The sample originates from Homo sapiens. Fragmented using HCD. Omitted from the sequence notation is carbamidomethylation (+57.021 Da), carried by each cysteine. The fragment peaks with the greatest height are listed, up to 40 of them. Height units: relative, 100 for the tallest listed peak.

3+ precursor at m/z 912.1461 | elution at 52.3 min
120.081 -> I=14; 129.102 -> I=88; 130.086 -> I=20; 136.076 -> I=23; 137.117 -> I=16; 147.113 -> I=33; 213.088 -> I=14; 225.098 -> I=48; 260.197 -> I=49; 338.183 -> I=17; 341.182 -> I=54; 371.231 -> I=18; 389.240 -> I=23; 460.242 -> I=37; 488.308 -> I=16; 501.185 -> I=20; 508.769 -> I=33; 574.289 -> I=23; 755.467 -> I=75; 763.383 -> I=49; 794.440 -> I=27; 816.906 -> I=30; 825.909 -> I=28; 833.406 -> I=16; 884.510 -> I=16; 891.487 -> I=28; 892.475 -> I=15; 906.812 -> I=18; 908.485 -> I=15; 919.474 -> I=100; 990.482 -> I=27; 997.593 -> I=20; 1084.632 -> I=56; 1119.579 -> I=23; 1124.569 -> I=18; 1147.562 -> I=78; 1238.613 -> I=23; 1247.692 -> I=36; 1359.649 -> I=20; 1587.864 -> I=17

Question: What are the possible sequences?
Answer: SHLGRPDGVPMPDKYSLEPVAVELK (confident)

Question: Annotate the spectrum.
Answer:
- 129.102: y1-18
- 130.086: y1-17
- 136.076: Imm-Y
- 147.113: y1
- 213.088: internal PD
- 225.098: b2
- 260.197: y2
- 338.183: b3
- 341.182: internal PDK
- 371.231: y3-18
- 389.240: y3
- 460.242: b9^2
- 488.308: y4
- 508.769: b10^2
- 574.289: b11^2
- 755.467: y7
- 763.383: b7
- 794.440: y14^2
- 816.906: b15-18^2
- 825.909: b15^2
- 884.510: y8
- 908.485: y16^2
- 919.474: b9
- 990.482: b18^2
- 997.593: y9
- 1084.632: y10
- 1119.579: a11
- 1147.562: b11
- 1247.692: y11
- 1359.649: b13
- 1587.864: y14

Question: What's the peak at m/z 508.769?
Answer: m/z 508.769 represents b10^2, namely the first 10 residues (SHLGRPDGVP), charge 2+.

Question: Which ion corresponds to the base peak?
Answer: The signal at m/z 919.474 corresponds to b9, namely the first 9 residues (SHLGRPDGV), charge 1+.